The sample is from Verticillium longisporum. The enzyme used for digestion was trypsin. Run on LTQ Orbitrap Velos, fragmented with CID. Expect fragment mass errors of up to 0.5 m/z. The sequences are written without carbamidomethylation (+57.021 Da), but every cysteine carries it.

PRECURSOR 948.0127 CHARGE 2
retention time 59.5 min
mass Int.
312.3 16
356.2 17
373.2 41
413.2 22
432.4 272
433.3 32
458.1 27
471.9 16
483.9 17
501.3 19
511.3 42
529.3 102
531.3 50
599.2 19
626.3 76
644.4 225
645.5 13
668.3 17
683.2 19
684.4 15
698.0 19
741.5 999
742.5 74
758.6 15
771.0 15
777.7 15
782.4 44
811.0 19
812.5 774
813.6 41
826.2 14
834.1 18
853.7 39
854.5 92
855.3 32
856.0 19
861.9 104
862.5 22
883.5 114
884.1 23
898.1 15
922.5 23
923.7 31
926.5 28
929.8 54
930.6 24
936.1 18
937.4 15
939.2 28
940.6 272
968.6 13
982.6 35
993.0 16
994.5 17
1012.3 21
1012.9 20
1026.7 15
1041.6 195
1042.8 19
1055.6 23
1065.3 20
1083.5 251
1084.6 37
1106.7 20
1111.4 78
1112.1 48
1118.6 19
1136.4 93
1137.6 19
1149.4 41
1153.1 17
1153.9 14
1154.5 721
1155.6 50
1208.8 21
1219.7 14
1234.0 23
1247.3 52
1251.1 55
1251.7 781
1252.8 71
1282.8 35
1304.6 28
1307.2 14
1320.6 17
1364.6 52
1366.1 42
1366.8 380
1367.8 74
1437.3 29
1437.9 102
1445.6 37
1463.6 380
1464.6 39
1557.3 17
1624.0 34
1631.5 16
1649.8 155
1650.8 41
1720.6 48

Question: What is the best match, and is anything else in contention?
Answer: TAVWADPITGAAPLVWAR
P(correct): 0.99

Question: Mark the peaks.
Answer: 741.5: y6 or b7, 1251.7: y12, 812.5: y7, 1154.5: b12 or y11, 1463.6: b15, 1366.8: y13, 432.4: y3, 940.6: y9, 1083.5: b11, 644.4: y5 or b6, 1041.6: y10, 1649.8: b16, 883.5: y8, 861.9: y16²⁺, 1437.9: y14, 529.3: b5, 1136.4: b12-H2O, 854.5: b8, 1367.8: y13 13C, 1252.8: y12 13C, 1364.6: b14, 531.3: y4, 511.3: b5-H2O, 1650.8: b16 13C, 813.6: y7 13C, 1464.6: b15 13C, 1084.6: b11 13C, 1624.0: y15, 433.3: y3 13C, 855.3: b8 13C, 939.2: prec-H2O²⁺, 458.1: b4, 922.5: y9-H2O, 1055.6: a11, 1042.8: y10 13C

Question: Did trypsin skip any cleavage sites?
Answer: None were missed.

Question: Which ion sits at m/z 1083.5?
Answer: The ion b11 gives the peak at m/z 1083.5; it corresponds to the first 11 residues (TAVWADPITGA), charge 1+.